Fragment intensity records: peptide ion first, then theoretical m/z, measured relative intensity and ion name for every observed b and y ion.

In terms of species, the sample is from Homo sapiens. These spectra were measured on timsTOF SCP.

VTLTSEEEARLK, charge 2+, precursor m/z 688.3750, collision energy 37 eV
314.207 [390] "b3"
415.255 [384] "b4"
416.298 [493] "y3"
487.335 [623] "y4"
502.287 [521] "b5"
616.378 [548] "y5"
631.330 [582] "b6"
745.420 [452] "y6"
874.463 [589] "y7"
889.415 [1000] "b8"
961.495 [767] "y8"
1062.543 [212] "y9"
1175.627 [151] "y10"
1276.674 [308] "y11"

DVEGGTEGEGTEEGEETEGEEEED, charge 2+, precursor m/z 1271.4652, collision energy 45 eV
392.130 [365] "y3"
401.167 [385] "b4"
521.173 [1000] "y4"
650.215 [229] "y5"
836.279 [445] "y7"

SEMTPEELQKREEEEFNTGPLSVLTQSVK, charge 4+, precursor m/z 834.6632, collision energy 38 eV
217.082 [109] "b2"
281.663 [269] "y5++"
333.213 [454] "y3"
338.205 [548] "y6++"
348.122 [163] "b3"
387.740 [548] "y7++"
431.256 [57] "y8++"
449.170 [503] "b4"
461.272 [574] "y4"
536.324 [674] "y10++"
562.320 [771] "y5"
564.835 [214] "y11++"
615.359 [189] "y12++"
675.265 [100] "b6"
675.404 [1000] "y6"
774.472 [614] "y7"
804.308 [191] "b7"
858.891 [312] "b14++"
861.504 [846] "y8"
923.412 [286] "b15++"
974.588 [183] "y9"
1045.451 [169] "b9"
1053.968 [329] "b17++"
1071.641 [283] "y10"
1104.492 [214] "b18++"
1128.662 [171] "y11"
1133.002 [269] "b19++"
1238.071 [151] "b21++"
1281.587 [280] "b22++"

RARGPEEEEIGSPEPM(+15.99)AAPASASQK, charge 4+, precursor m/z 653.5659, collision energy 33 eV
433.241 [207] "y4"
463.228 [609] "b8++"
537.766 [722] "y11++"
584.291 [763] "b10++"
591.310 [497] "y6"
612.802 [556] "b11++"
656.318 [550] "b12++"
688.362 [515] "y7"
704.844 [574] "b13++"
769.366 [1000] "b14++"
830.437 [284] "y9"
1074.525 [438] "y11"

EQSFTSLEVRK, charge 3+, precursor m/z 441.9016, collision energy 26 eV
258.108 [500] "b2"
303.214 [406] "y2"
345.140 [736] "b3"
366.224 [838] "y6++"
402.282 [588] "y3"
416.748 [602] "y7++"
490.282 [797] "y8++"
531.325 [1000] "y4"
644.409 [541] "y5"
731.441 [764] "y6"
832.489 [392] "y7"
979.557 [392] "y8"

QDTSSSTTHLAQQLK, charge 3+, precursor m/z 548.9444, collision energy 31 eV
244.093 [230] "b2"
260.197 [477] "y2"
345.140 [376] "b3"
388.255 [322] "y3"
419.251 [414] "y7++"
469.775 [318] "y8++"
516.314 [230] "y4"
519.205 [243] "b5"
520.298 [636] "y9++"
563.814 [1000] "y10++"
587.351 [795] "y5"
607.330 [343] "y11++"
650.846 [490] "y12++"
700.435 [582] "y6"
749.860 [326] "b14++"
758.884 [343] "y14++"
837.494 [159] "y7"
938.542 [276] "y8"
1129.512 [423] "b11"

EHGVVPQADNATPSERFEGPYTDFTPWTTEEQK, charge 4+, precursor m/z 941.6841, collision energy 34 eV
374.193 [240] "b7++"
404.214 [248] "y3"
409.711 [347] "b8++"
509.746 [1000] "y8++"
522.267 [340] "b5"
524.246 [519] "b10++"
533.257 [309] "y4"
559.765 [492] "b11++"
560.269 [466] "y9++"
610.289 [443] "b12++"
634.304 [309] "y5"
735.352 [321] "y6"
741.841 [412] "y12++"
921.431 [401] "y7"
933.442 [385] "b9"
982.958 [248] "b18++"
1011.469 [359] "b19++"
1018.484 [218] "y8"
1118.522 [298] "b11"
1119.532 [233] "y9"
1192.051 [359] "b22++"
1219.570 [324] "b12"
1224.553 [313] "y20++"
1273.079 [313] "y21++"
1323.099 [309] "b24++"
1323.603 [359] "y22++"
1359.122 [179] "y23++"
1532.698 [34] "b15"

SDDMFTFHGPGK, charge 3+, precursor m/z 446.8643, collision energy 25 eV
318.093 [886] "b3"
358.208 [76] "y4"
495.267 [917] "y5"
568.763 [1000] "y10++"
626.277 [500] "y11++"
642.336 [651] "y6"
743.383 [174] "y7"
890.452 [455] "y8"

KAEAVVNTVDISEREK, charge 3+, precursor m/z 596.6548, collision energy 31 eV
324.669 [249] "y5++"
329.182 [354] "b3"
356.703 [285] "b7++"
381.211 [268] "y6++"
400.219 [511] "b4"
407.227 [313] "b8++"
432.257 [227] "y3"
438.725 [251] "y7++"
456.761 [234] "b9++"
488.259 [84] "y8++"
499.287 [1000] "b5"
514.275 [202] "b10++"
538.783 [247] "y9++"
561.299 [311] "y4"
595.804 [305] "y10++"
598.356 [236] "b6"
614.333 [116] "b12++"
645.338 [271] "y11++"
648.331 [800] "y5"
694.873 [200] "y12++"
712.399 [498] "b7"
730.391 [298] "y13++"
761.415 [472] "y6"
794.912 [337] "y14++"
813.446 [296] "b8"
821.426 [133] "b15++"
830.431 [431] "y15++"
876.442 [633] "y7"
912.515 [185] "b9"
975.511 [200] "y8"
1027.542 [197] "b10"
1076.558 [352] "y9"
1190.601 [45] "y10"
1289.670 [152] "y11"

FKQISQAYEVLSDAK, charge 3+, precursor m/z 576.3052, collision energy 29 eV
420.209 [693] "y4"
462.737 [788] "y8++"
483.756 [622] "b8++"
517.313 [386] "b4"
533.293 [1000] "y5"
632.361 [543] "y6"
732.404 [339] "b6"
761.404 [71] "y7"
803.441 [449] "b7"
924.467 [378] "y8"
995.504 [567] "y9"
1095.547 [236] "b9"

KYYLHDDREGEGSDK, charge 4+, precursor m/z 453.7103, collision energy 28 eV
262.140 [160] "y2"
406.193 [640] "y4"
439.204 [653] "y8++"
455.229 [280] "b3"
496.718 [487] "y9++"
554.231 [874] "y10++"
568.313 [780] "b4"
592.257 [453] "y6"
622.761 [646] "y11++"
679.303 [1000] "y12++"
760.834 [693] "y13++"
1107.455 [567] "y10"

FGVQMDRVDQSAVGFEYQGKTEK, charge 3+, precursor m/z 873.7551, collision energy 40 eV
304.166 [695] "b3"
377.203 [477] "y3"
432.224 [603] "b4"
491.746 [868] "y8++"
505.298 [510] "y4"
524.748 [569] "b9++"
562.320 [464] "y5"
565.280 [629] "y9++"
588.777 [755] "b10++"
593.791 [788] "y10++"
632.293 [497] "b11++"
643.325 [616] "y11++"
667.812 [755] "b12++"
678.292 [702] "b6"
678.843 [589] "y12++"
690.378 [271] "y6"
717.346 [629] "b13++"
722.359 [569] "y13++"
745.856 [311] "b14++"
834.393 [470] "b7"
853.441 [675] "y7"
883.912 [576] "b16++"
933.461 [437] "b8"
982.484 [477] "y8"
1029.000 [483] "y18++"
1094.521 [1000] "y19++"
1129.552 [271] "y9"
1176.547 [457] "b10"
1186.574 [358] "y10"
1237.076 [596] "b22++"
1334.616 [450] "b12"